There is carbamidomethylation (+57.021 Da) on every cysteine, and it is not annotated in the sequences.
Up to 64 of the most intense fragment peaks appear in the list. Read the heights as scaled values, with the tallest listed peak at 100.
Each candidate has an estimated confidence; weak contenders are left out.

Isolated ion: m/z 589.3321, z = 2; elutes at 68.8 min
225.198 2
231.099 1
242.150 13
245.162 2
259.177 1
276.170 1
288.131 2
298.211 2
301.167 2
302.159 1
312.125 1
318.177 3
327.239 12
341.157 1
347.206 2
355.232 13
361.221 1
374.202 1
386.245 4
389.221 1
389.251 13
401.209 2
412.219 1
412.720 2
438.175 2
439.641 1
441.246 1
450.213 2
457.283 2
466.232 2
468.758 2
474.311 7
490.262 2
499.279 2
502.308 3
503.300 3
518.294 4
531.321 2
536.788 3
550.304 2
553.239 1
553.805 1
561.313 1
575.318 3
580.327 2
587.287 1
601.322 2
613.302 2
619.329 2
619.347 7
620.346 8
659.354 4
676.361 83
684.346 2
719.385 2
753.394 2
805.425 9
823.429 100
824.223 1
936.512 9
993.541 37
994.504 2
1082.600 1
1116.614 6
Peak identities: y2 +TR = 276.170, y3 +I = 389.251, y4 +E = 518.294, y5 +T = 619.347, y6 +G = 676.361, y7 +F = 823.429, y7^2 = 412.219, y8 +L = 936.512, y8^2 = 468.758, y9 +G = 993.541, y10^2 +L = 553.805, b3 +ALG = 242.150, b4 +L = 355.232, b5 +F = 502.308, y5-H2O = 601.322, y5-H2O^2 = 301.167, y7-H2O = 805.425, a4 = 327.239, a5 = 474.311, prec-H2O^2 = 580.327, internal-TE = 231.099
Candidates, best first:
1. ALGLFGTEITR (99%)
Calculated monoisotopic mass: 1176.6503 Da | Precursor error: -0.5 ppm | Share of listed intensity explained: 79% | Cleavages seen: 9 of 10 | From protein: HAD-superfamily hydrolase, subfamily IA, variant 3 (Fjoh_0350, A5FN28) | Species: Flavobacterium johnsoniae | Neutral mass: 1176.650 Da | Order not shown by the fragments: T10-R11

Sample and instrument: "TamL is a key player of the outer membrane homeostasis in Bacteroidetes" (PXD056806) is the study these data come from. The sample was sourced from Flavobacterium johnsoniae. Sample details: medium: CYE medium. Proteolysis was carried out with trypsin. Data were collected on timsTOF Pro.